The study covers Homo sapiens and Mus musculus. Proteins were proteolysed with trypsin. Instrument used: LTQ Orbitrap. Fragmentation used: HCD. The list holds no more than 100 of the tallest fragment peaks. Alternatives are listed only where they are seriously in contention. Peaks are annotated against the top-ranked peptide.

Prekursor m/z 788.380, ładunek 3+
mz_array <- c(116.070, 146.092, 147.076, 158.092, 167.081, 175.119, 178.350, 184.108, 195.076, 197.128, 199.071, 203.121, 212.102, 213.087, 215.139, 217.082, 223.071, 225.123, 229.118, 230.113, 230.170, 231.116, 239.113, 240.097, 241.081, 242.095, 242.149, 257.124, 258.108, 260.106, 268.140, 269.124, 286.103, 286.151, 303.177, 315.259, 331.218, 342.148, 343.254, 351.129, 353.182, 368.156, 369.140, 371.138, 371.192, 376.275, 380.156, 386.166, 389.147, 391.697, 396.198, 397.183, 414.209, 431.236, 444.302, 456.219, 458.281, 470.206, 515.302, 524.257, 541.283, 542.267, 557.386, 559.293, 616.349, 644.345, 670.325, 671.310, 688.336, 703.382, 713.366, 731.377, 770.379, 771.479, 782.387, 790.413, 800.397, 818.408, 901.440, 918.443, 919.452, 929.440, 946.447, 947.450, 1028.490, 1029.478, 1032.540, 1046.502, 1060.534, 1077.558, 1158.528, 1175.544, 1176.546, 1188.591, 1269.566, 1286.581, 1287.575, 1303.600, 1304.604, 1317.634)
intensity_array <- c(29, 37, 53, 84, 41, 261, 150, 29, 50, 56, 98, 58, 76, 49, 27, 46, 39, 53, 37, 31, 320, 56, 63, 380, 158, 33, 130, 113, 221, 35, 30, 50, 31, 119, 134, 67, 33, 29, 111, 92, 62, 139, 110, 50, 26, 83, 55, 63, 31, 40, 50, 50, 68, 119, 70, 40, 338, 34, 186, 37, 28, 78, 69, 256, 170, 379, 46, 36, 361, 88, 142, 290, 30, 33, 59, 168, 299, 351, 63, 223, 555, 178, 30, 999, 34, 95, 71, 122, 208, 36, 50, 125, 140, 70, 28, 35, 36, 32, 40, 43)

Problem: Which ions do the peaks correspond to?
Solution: y1 at 175.119, y2 at 303.177, y3 at 431.236, y4 at 559.293, y5 at 688.336, y7 at 918.443, y8 at 1046.502, y9 at 1175.544, y10 at 1303.600, b1 at 343.254, b2 at 458.281, b3 at 515.302, b4 at 644.345, b5 at 731.377, b6 at 818.408, b7 at 947.450, b8 at 1060.534, b9 at 1188.591, b10 at 1317.634, y1-NH3 at 158.092, y2-NH3 at 286.151, y3-NH3 at 414.209, y4-H2O at 541.283, y4-NH3 at 542.267, y5-H2O at 670.325, y5-NH3 at 671.310, y6-NH3 at 770.379, y8-H2O at 1028.490, y8-NH3 at 1029.478, y9-NH3 at 1158.528, y10-NH3 at 1286.581, b5-H2O at 713.366, b6-H2O at 800.397, b7-H2O at 929.440, a1 at 315.259, a4 at 616.349, a5 at 703.382, a6 at 790.413, a7 at 919.452, a8 at 1032.540, internal ES-H2O at 199.071, internal MV-CO at 203.121, internal ES at 217.082, internal VE at 229.118, internal QE-CO at 230.113, internal MV at 231.116, internal QE-H2O at 240.097, internal LQ at 242.149, internal QQ at 257.124, internal QE at 258.108, internal QM at 260.106, internal ELQ-H2O at 353.182, internal QEQ-H2O at 368.156, internal EQM-H2O at 371.138, internal ELQ at 371.192, internal QEQ at 386.166, internal EQM at 389.147, tag ion at 230.170, y9 iso1 at 1176.546, y10-NH3 iso1 at 1287.575, y10 iso1 at 1304.604

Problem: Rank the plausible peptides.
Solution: (+229.16)-LDGESSELQEQMVEQQQR, very strong, 99%

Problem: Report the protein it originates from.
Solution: Myosin-14 (MYH14, Q7Z406, Homo sapiens), residues 1077 to 1094.

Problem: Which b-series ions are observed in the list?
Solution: b1, b2, b3, b4, b5, b6, b7, b8, b9 and b10.

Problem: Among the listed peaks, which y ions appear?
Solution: y1, y2, y3, y4, y5, y7, y8, y9 and y10.

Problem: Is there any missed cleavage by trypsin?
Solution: None.